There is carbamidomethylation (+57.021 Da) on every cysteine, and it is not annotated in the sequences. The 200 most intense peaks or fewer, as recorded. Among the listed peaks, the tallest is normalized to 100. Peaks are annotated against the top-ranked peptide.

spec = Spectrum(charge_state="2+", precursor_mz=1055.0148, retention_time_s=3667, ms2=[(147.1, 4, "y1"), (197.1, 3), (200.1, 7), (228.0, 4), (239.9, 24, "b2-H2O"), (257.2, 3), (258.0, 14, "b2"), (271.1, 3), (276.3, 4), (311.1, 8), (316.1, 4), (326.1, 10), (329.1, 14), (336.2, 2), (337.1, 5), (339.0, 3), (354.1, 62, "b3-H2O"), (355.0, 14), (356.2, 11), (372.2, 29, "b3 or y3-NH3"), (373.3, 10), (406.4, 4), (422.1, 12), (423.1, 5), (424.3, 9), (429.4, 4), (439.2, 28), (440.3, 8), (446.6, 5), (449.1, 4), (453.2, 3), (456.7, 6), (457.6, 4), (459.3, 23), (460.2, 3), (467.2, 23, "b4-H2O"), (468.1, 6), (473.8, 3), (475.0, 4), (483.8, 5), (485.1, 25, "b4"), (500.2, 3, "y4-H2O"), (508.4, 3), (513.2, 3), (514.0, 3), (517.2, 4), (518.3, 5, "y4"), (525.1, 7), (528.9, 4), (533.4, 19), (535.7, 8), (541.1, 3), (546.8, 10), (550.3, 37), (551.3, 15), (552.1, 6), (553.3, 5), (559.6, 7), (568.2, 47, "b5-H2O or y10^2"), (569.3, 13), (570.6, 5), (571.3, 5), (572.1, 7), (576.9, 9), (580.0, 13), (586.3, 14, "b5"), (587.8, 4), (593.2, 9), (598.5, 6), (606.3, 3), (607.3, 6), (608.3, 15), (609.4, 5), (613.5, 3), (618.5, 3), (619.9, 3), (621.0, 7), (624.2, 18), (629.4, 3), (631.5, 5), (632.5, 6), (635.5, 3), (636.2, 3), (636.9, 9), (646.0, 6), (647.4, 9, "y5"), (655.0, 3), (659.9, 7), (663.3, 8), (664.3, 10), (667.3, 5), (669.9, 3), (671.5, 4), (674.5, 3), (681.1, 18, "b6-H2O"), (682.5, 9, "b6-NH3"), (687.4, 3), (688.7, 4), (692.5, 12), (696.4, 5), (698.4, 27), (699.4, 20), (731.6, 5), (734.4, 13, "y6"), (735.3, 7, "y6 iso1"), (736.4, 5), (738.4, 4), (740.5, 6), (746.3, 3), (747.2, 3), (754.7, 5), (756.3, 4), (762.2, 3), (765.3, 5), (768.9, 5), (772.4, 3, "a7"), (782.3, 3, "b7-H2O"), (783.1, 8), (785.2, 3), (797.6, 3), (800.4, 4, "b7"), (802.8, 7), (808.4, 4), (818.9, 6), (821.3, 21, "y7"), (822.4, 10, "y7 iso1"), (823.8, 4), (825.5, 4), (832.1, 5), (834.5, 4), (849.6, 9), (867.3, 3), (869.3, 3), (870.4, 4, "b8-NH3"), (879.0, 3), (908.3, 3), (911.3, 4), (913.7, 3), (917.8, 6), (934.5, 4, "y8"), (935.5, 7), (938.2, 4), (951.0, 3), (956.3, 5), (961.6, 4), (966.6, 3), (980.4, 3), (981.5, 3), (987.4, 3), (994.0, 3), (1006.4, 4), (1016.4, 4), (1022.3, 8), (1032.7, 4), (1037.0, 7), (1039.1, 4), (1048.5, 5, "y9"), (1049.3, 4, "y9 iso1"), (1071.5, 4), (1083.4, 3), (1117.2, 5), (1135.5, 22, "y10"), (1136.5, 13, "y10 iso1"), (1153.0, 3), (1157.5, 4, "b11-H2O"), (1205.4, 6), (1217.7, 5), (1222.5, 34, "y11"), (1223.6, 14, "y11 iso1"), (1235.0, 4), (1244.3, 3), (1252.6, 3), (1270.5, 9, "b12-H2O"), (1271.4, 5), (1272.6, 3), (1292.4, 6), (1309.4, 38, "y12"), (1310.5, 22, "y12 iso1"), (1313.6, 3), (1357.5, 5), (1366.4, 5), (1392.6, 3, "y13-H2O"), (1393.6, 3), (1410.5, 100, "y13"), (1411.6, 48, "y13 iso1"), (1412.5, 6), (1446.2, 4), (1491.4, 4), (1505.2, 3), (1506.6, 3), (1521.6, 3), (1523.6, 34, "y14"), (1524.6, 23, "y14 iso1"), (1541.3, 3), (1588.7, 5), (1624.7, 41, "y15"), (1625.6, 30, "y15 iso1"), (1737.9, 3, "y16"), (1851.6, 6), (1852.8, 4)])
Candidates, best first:
  EQNITITSSSNLSSEEIEK [0.99]
Modified residues: none | Elemental formula: C86H145N23O38 | Calculated mass: 2108.0121 Da | Intensity explained: 46% | Backbone bonds with an ion: 15 of 18 | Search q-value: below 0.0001 | Protein match: Chaperone protein DnaK (dnaK, D6GR87) | Protein positions: 468-486 | Protein's organism: Filifactor alocis

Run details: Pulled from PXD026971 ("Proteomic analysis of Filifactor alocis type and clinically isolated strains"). Taxonomy: Filifactor alocis. Plate-grown cells (FAA, anaerobic, 3 days) suspended in PBS, digested with PreOmics iST kit; nano-LC C18 (EASY-Spray) 110 min gradient, Orbitrap Fusion DDA, HCD ion trap MS/MS; pooled reference sample for Progenesis label-free quantification. Sample conditions: material: cells; medium: fastidious anaerobe agar; time: 3 days; extract: tryptic digest (PreOmics iST). The proteins had been digested by trypsin. Instrument: Orbitrap Fusion (fragmentation by HCD). Expect fragment mass errors of up to 0.5 m/z.